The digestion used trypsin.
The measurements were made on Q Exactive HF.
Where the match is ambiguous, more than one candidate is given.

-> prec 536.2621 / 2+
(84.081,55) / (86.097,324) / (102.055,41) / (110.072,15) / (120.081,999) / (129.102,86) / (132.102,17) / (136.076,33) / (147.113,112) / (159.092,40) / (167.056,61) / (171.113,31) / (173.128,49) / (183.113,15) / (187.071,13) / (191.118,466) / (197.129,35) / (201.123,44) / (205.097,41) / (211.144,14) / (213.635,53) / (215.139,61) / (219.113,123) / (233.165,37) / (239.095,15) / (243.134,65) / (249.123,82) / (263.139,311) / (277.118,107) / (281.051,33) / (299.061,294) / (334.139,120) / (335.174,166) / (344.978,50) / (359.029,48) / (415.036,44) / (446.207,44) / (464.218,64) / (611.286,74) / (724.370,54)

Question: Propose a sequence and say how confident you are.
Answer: {"AFELFEGMK": "near certain"}

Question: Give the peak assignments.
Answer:
imm K-NH3: 84.081
imm L/I: 86.097
imm E: 102.055
imm F: 120.081
y1-H2O: 129.102
y1: 147.113
int. EG: 187.071
a2: 191.118
int. EL-CO: 215.139
b2: 219.113
int. EL: 243.134
int. FE-CO: 249.123
int. FE: 277.118
int. FEG: 334.139
y3: 335.174
y4-H2O: 446.207
y4: 464.218
y5: 611.286
y6: 724.370

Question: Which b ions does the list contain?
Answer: b2.

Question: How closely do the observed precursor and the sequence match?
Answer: A theoretical m/z of 536.2626 puts the error at -1.0 ppm.

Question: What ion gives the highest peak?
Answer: The identity of the m/z 120.081 peak is imm F: the immonium ion of phenylalanine.

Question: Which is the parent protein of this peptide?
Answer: Branched-chain-amino-acid aminotransferase, cytosolic (BAT2, P47176), residues 72 to 80.